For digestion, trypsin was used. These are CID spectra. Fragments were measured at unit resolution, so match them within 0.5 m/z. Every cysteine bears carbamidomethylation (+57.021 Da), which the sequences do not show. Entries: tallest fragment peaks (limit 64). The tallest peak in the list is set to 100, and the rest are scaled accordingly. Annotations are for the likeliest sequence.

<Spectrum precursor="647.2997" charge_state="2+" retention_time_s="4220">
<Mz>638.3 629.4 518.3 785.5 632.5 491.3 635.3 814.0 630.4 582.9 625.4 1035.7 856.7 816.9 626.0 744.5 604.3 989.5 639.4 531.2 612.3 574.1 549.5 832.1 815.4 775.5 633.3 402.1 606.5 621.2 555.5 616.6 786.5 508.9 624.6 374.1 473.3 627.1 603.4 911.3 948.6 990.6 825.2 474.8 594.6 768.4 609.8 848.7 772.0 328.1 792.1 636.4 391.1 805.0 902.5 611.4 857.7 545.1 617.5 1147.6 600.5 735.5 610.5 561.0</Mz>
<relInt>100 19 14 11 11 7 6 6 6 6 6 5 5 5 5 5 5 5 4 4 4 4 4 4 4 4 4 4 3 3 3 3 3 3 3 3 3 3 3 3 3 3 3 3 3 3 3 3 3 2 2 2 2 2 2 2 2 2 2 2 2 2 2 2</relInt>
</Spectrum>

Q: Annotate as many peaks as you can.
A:
m/z 785.5: y6
m/z 948.6: y7 +Y
m/z 518.3: y8^2 +S
m/z 473.3: y4-18
m/z 768.4: y6-17
m/z 328.1: b3-18
m/z 786.5: y6 isotope

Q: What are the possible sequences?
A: EESYFFRMGK
Estimated confidence: secure, 99%

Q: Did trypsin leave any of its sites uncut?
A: Count: 1. Location: after R7.

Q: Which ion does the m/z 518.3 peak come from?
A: The annotation at m/z 518.3 is y8^2, which stands for the last 8 residues (SYFFRMGK), charge 2+.